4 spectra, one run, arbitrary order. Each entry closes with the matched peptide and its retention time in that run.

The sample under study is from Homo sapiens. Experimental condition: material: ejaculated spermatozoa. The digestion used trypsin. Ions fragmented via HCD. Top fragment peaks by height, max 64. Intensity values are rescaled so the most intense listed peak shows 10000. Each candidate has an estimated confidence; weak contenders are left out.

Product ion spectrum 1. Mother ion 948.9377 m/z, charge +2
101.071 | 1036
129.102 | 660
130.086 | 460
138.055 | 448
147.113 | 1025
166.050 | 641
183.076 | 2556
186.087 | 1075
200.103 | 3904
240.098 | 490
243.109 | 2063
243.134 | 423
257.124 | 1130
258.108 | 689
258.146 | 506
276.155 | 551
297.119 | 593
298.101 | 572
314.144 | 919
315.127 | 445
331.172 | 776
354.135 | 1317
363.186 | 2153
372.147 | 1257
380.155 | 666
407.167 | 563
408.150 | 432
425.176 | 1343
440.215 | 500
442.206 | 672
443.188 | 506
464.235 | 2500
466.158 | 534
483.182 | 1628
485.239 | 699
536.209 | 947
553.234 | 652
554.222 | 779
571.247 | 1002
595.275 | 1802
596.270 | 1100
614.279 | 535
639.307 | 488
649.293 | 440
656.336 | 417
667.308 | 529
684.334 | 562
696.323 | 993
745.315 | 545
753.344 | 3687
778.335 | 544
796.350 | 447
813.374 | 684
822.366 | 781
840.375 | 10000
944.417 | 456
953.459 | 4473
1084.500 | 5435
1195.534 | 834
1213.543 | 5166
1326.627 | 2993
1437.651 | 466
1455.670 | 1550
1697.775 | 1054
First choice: AQGGQELEMISGTMTSEK, firm
Annotation:
mz,ion
147.113,y1
276.155,y2
363.186,y3
464.235,y4
595.275,y5
696.323,y6
753.344,y7
840.375,y8
953.459,y9
1084.500,y10
1213.543,y11
1326.627,y12
1455.670,y13
1697.775,y16
200.103,b2
257.124,b3
314.144,b4
442.206,b5
571.247,b6
684.334,b7
813.374,b8
944.417,b9
129.102,y1-H2O
130.086,y1-NH3
258.146,y2-H2O
822.366,y8-H2O
1195.534,y11-H2O
1437.651,y13-H2O
183.076,b2-NH3
240.098,b3-NH3
297.119,b4-NH3
425.176,b5-NH3
553.234,b6-H2O
554.222,b6-NH3
667.308,b7-NH3
796.350,b8-NH3
656.336,a7
186.087,int(QG)
243.109,int(QGG)
243.134,int(EL)
258.108,int(QE)
315.127,int(GQE)
101.071,Imm-Q
Retention time: 176.4 min

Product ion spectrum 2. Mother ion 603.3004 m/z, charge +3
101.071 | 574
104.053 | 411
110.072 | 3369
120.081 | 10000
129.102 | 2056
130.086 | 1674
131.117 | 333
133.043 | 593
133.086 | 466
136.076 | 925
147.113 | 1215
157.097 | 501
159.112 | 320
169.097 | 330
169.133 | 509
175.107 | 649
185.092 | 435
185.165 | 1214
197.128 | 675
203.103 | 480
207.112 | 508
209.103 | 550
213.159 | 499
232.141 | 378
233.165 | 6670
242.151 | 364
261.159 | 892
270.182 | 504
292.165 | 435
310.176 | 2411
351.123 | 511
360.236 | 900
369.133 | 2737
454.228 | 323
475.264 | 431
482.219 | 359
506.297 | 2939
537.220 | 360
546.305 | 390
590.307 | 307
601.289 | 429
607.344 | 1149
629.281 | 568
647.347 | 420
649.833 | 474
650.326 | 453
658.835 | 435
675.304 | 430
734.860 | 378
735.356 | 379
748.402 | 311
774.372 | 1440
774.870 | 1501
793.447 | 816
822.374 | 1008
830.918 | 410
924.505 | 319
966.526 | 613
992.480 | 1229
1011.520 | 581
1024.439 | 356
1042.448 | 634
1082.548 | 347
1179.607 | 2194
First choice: FIC[+57.0215]AHPASMSVTPVYK, firm
Annotation:
mz,ion
147.113,y1
310.176,y2
506.297,y4
607.344,y5
793.447,y7
1011.520,y9
1082.548,y10
1179.607,y11
590.307,y11 2+
658.835,y12 2+
774.372,y14 2+
830.918,y15 2+
261.159,b2
629.281,b5
129.102,y1-H2O
130.086,y1-NH3
292.165,y2-H2O
454.228,y8-NH3 2+
649.833,y12-H2O 2+
650.326,y12-NH3 2+
233.165,a2
601.289,a5
169.097,int(PA)
169.133,int(PV-CO)
197.128,int(PV)
209.103,int(AH)
369.133,int(C[+57.0215]AH)
482.219,int(IC[+57.0215]AH)
104.053,Imm-M
110.072,Imm-H
120.081,Imm-F
133.043,Imm-C(cam)
136.076,Imm-Y
774.870,y14 2+ iso1
Retention time: 151.3 min

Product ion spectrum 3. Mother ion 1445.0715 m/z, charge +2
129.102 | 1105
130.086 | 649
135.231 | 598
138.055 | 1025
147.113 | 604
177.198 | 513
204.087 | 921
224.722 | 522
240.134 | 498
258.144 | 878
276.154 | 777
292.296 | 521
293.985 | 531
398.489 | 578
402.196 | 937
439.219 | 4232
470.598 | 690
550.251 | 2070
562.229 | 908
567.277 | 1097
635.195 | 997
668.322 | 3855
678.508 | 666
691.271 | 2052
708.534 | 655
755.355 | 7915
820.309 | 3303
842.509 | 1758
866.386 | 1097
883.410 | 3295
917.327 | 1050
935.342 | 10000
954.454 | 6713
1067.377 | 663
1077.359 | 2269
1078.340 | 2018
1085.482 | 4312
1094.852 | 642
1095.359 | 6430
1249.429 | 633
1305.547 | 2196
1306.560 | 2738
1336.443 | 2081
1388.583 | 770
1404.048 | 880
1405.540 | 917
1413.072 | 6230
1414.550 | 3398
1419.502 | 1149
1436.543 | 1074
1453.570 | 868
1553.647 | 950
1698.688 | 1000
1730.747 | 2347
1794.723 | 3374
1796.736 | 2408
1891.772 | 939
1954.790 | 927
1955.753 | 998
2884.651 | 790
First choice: GKDTC[+57.0215]EEDC[+57.0215]PGSTM[+15.9949]GYMAQSTQYEK, firm
Annotation:
mz,ion
147.113,y1
276.154,y2
439.219,y3
567.277,y4
668.322,y5
755.355,y6
883.410,y7
954.454,y8
1085.482,y9
1553.647,y13
1954.790,y17
402.196,b4
562.229,b5
691.271,b6
820.309,b7
935.342,b8
1095.359,b9
1249.429,b11
129.102,y1-H2O
130.086,y1-NH3
258.144,y2-H2O
550.251,y4-NH3
866.386,y7-NH3
917.327,b8-H2O
1077.359,b9-H2O
1078.340,b9-NH3
1419.502,b13-H2O
1067.377,a9
1413.072,p-CH4SO 2+
1436.543,p-NH3 2+
Retention time: 105.0 min

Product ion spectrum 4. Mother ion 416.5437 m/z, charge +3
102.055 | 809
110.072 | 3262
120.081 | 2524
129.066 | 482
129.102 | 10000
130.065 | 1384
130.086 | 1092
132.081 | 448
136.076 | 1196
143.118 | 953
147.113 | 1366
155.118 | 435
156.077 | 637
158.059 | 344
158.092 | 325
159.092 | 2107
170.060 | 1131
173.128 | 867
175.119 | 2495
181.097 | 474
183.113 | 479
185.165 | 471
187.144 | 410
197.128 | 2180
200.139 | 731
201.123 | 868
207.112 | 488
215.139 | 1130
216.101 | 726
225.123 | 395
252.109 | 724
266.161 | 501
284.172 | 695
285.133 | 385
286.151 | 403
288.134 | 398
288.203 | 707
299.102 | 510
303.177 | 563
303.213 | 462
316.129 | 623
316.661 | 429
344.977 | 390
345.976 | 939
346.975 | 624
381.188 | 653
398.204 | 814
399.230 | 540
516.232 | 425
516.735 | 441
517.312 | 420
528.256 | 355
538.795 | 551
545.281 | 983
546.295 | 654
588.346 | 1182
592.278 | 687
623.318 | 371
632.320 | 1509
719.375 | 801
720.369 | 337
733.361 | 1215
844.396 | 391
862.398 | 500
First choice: AKWETSFNHK, firm
Annotation:
mz,ion
147.113,y1
284.172,y2
545.281,y4
632.320,y5
316.661,y5 2+
733.361,y6
862.398,y7
200.139,b2
129.102,y1-H2O
130.086,y1-NH3
266.161,y2-H2O
381.188,y3-NH3
528.256,y4-NH3
844.396,y7-H2O
516.232,y8-NH3 2+
183.113,b2-NH3
102.055,Imm-E
110.072,Imm-H
120.081,Imm-F
159.092,Imm-W
516.735,y8-NH3 2+ iso1
Retention time: 71.3 min